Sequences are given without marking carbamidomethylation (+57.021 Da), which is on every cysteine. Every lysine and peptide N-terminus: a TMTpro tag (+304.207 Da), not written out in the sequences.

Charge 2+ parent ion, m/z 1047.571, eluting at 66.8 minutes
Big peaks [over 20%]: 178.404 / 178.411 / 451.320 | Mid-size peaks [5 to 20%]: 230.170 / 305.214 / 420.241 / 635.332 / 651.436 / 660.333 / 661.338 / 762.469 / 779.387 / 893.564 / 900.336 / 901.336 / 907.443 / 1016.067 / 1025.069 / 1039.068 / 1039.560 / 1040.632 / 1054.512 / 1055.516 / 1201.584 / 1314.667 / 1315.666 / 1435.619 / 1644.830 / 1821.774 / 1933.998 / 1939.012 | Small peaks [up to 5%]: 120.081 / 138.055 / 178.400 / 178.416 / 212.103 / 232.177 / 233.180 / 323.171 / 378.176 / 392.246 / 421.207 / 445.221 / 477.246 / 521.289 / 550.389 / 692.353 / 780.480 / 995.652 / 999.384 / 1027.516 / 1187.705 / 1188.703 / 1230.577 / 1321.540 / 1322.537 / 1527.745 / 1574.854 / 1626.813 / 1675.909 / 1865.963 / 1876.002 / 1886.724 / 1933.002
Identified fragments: 451.32 -> y1 +K, 550.39 -> y2 +V, 651.44 -> y3 +T, 780.48 -> y4 +T[Formyl], 893.56 -> y5 +I, 1040.63 -> y6 +F, 1187.71 -> y7 +F, 420.24 -> b1 +D, 521.29 -> b2 +T, 635.33 -> b3 +N, 692.35 -> b4 +G, 779.39 -> b5 +S, 907.44 -> b6 +Q, 1054.51 -> b7 +F, 1201.58 -> b8 +F, 1314.67 -> b9 +I, 762.47 -> y4-H2O, 392.25 -> a1, 1039.07 -> parent-NH3 2+, 120.08 -> Imm-F, 305.21 -> cleaved tag, 1055.52 -> b7 13C, 1188.70 -> y7 13C
Proposed sequence: DTNGSQFFIT[Formyl]TVK
Est. probability: 0.90
Competing matches: none close
Calculated mass: 2093.1290 Da
Backbone bonds with an ion: 12 of 12
From protein: Peptidyl-prolyl cis-trans isomerase B (PPIB, P23284)
Location: 146-158
Neutral mass: 2093.127 Da
Stretches of unproven order: none

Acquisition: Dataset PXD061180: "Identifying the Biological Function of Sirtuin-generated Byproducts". Sampled organism(s): Homo sapiens. Experimental condition: strain: HCT116; material: cell lysate; extract: soluble fraction after 48-58 °C heat gradient; multiplexed treatments: water control, O-acetyl-ADP-ribose, ADP-ribose, nicotinamide, NAD, AMP (1 mM each). Digestion was done with trypsin. Which instrument and fragmentation? Orbitrap Fusion Lumos and HCD.